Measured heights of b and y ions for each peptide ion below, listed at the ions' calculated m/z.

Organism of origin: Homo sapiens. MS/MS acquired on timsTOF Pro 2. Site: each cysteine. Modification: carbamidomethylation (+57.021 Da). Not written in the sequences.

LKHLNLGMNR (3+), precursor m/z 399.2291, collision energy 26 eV
379.245 8 b3+
420.202 40 y3+
477.224 100 y4+
492.329 24 b4+
590.308 65 y5+
606.372 23 b5+
704.351 34 y6+
817.435 7 y7+
954.494 7 y8+

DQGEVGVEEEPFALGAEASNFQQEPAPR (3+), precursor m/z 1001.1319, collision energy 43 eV
244.093 34 b2+
272.172 18 y2+
301.114 17 b3+
413.214 39 y7++
430.157 29 b4+
440.262 100 y4+
486.749 42 y8++
529.225 16 b5+
569.304 69 y5+
586.247 7 b6+
622.805 18 y11++
685.315 51 b7+
687.326 7 y12++
697.363 45 y6+
751.355 39 y14++
814.358 16 b8+
825.421 37 y7+
943.400 23 b9+
965.476 46 y18++
972.490 17 y8+
1072.443 38 b10+
1086.533 7 y9+
1169.496 7 b11+
1173.565 32 y10+
1237.085 30 y23++
1244.602 14 y11+
1286.619 20 y24++
1316.564 16 b12+
1373.644 31 y12+
1387.601 16 b13+
1444.682 7 y13+
1501.703 7 y14+
1685.824 30 y16+

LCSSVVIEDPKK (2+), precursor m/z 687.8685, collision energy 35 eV
361.154 54 b3+
372.261 31 y3+
487.287 11 y4+
729.414 68 y6+
828.483 29 y7+
927.551 59 y8+
1014.583 100 y9+
1101.615 52 y10+

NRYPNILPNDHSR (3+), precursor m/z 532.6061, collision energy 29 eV
363.170 73 y6++
399.210 100 y3+
434.215 43 b3+
628.280 54 y5+
645.310 87 b5+
725.333 76 y6+
758.394 13 b6+
838.417 51 y7+

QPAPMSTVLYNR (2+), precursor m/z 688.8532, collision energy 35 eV
297.156 48 b3+
452.225 40 y3+
565.309 100 y4+
664.378 65 y5+
713.329 22 b7+
765.425 51 y6+
852.457 12 y7+
983.498 44 y8+
1080.551 59 y9+
1151.588 55 y10+

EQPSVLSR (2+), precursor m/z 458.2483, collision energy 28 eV
258.108 26 b2+
375.235 17 y3+
474.303 43 y4+
561.336 42 y5+
658.388 100 y6+
786.447 11 y7+

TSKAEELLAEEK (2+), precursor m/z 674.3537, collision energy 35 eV
276.155 78 y2+
388.219 36 b4+
405.198 57 y3+
476.235 71 y4+
517.262 51 b5+
589.319 84 y5+
646.304 54 b6+
702.403 77 y6+
759.388 59 b7+
831.446 11 y7+
943.509 11 b9+
960.488 57 y8+
1031.526 100 y9+
1072.552 74 b10+
1159.620 37 y10+
1201.595 80 b11+
1246.652 24 y11+

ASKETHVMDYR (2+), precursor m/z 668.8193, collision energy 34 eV
338.182 100 y2+
416.214 6 b4+
517.262 12 b5+
584.250 31 y4+
654.321 22 b6+
683.318 38 y5+
753.389 20 b7+
820.377 6 y6+
884.429 6 b8+
921.425 15 y7+
999.456 6 b9+
1050.467 17 y8+
1265.594 10 y10+

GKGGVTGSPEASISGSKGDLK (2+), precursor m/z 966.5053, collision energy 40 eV
399.235 30 b5+
432.245 100 y4+
500.283 31 b6+
557.304 39 b7+
560.340 62 y5+
644.336 30 b8+
1062.579 58 y11+
1288.674 74 y13+
1375.706 14 y14+
1432.728 32 y15+
1672.814 48 b19+

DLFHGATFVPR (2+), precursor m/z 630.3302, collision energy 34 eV
272.172 29 y2+
513.246 62 b4+
518.309 6 y4+
570.267 59 b5+
619.356 45 y5+
641.304 33 b6+
690.393 27 y6+
742.352 22 b7+
747.415 100 y7+
884.474 34 y8+
1031.542 23 y9+